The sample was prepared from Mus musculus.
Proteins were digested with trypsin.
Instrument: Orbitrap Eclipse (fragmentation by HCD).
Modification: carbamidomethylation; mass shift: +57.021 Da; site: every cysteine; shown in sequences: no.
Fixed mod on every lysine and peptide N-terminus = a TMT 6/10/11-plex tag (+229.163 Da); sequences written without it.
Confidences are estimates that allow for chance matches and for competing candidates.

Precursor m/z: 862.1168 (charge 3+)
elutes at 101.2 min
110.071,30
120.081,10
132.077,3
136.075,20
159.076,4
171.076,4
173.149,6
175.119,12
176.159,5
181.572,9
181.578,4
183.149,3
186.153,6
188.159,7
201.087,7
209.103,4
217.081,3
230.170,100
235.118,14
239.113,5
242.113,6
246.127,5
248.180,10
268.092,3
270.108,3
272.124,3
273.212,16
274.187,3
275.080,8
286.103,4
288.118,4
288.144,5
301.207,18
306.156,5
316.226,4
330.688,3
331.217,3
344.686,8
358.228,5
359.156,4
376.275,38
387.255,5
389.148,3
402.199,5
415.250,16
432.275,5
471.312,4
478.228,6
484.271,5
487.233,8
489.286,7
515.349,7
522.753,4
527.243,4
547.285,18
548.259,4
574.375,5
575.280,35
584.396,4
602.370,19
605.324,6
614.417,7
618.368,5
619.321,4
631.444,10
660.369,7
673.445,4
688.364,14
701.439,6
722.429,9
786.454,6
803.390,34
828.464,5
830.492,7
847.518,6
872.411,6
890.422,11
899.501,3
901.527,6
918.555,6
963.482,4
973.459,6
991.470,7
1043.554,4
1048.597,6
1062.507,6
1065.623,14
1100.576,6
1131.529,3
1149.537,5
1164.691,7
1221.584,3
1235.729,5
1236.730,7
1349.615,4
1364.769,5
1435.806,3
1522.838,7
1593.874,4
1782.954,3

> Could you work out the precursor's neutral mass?
M = (m/z − 1.00728) × 3 = 2583.329 Da.

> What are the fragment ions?
mz,ion
376.275,y1 +K
631.444,y3 +VR
316.226,y3++
847.518,y5 +SE
918.555,y6 +A
1065.623,y7 +F
1164.691,y8 +V
1235.729,y9 +A
618.368,y9++
1364.769,y10 +E
1435.806,y11 +A
1522.838,y12 +S
1593.874,y13 +A
301.207,b1 +A
415.250,b2 +N
575.280,b3 +C
688.364,b4 +I
803.390,b5 +D
890.422,b6 +S
991.470,b7 +T
1062.507,b8 +A
1149.537,b9 +S
1349.615,b11 +AE
515.349,y2-NH3
614.417,y3-NH3
830.492,y5-NH3
901.527,y6-NH3
1048.597,y7-NH3
872.411,b6-H2O
973.459,b7-H2O
1131.529,b9-H2O
273.212,a1
387.255,a2
547.285,a3
660.369,a4
159.076,internal AS
201.087,internal AE
217.081,internal SE
270.108,internal SAE-H2O
272.124,internal AEA
275.080,internal NC
288.118,internal SAE
359.156,internal ASAE
389.148,internal CID
120.081,F immonium
230.170,intact tag
1236.730,y9 isotope

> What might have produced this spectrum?
  ANCIDSTASAEAVFASEVRK (99%)
Probably co-isolated: QIIEDQSGHYIWVPSPEK, 3+, precursor 862.13. Ions: b2 471.312, b3 584.396, y3 602.370, y5 786.454, b5 828.464, b7 1043.554, b8 1100.576